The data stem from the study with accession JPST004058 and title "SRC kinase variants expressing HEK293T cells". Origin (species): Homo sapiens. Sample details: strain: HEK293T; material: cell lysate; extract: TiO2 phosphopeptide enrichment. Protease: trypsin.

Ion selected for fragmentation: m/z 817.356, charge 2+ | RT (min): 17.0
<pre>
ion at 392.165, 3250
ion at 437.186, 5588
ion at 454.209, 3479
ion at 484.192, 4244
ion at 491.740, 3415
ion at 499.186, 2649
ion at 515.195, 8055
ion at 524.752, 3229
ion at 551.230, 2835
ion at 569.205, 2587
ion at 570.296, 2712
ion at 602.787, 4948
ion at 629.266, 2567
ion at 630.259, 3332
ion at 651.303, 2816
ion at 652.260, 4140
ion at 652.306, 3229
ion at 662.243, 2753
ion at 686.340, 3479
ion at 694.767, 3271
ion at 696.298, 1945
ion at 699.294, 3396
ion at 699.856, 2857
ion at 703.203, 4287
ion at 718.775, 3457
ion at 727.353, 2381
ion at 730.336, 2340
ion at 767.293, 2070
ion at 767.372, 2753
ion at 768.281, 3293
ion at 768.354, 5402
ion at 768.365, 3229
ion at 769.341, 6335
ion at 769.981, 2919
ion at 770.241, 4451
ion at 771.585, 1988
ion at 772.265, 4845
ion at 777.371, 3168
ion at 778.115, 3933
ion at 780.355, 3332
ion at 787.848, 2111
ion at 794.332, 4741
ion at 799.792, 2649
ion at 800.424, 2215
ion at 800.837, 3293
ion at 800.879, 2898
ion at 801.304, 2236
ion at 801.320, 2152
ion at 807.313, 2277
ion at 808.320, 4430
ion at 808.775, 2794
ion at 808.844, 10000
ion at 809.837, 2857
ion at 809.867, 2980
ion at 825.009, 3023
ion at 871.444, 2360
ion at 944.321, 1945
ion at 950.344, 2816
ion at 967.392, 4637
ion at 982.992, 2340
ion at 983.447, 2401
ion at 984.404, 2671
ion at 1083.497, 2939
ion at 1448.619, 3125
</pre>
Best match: GQNHNVQGFHPY(+79.97)R
Match confidence: confident
Formula: C68H97N24O22P | Calculated monoisotopic mass: 1632.6947 Da | Matched intensity: 24% | Cleavages seen: 6 of 12 | Protein's organism: Homo sapiens | Observed mass: 1632.697 Da | Order taken from the database: G1-Q2, N3-H4, Q7-F9, P11-R13
Annotation: 437.186 b(4); 484.192 y(7)-17^2; 515.195 y(3); 551.230 b(5); 652.260 y(4); 768.365 precursor-98^2; 808.844 precursor-17^2; 967.392 y(7)-17; 984.404 y(7); 1083.497 y(8); 1448.619 y(11)